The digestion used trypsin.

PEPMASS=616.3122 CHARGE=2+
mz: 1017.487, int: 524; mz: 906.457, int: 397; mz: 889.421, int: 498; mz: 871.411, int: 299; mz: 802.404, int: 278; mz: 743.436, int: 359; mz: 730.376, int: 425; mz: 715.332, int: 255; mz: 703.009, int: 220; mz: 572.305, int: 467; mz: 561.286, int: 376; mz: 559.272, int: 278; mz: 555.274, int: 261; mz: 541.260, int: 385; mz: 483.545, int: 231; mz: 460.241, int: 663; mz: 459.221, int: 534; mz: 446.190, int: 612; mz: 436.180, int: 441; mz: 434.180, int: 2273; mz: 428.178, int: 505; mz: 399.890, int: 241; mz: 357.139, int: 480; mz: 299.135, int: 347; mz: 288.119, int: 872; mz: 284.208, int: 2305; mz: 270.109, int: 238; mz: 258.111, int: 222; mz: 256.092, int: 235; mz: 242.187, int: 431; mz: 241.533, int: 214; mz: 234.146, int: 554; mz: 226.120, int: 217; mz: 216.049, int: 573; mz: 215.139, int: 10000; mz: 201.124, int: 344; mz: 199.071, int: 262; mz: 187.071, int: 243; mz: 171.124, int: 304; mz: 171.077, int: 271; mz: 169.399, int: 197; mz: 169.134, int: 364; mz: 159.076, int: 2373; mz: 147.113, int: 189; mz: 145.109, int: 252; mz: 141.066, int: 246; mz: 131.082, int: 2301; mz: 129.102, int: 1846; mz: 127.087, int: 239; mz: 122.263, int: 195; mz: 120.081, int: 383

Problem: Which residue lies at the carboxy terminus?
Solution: The residue is valine (V).

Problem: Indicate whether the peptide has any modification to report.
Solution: Nope.

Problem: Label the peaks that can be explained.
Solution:
| m/z | ion |
|---|---|
| 215.14 | y2 |
| 159.08 | b2 |
| 131.08 | a2 |
| 288.12 | b3 |
| 446.19 | b5 |
| 459.22 | internal-KDSQ |
| 1017.49 | b10 |
| 428.18 | b5-H2O |
| 889.42 | b9 |
| 357.14 | b4-H2O |
| 242.19 | internal-LK |
| 541.26 | b6-H2O |
| 871.41 | b9-H2O |
| 559.27 | b6 |
| 141.07 | b2-H2O |
| 270.11 | b3-H2O |
| 226.12 | internal-QP |

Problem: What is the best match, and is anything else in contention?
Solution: SAESALKDSQPV
Est. probability: 99%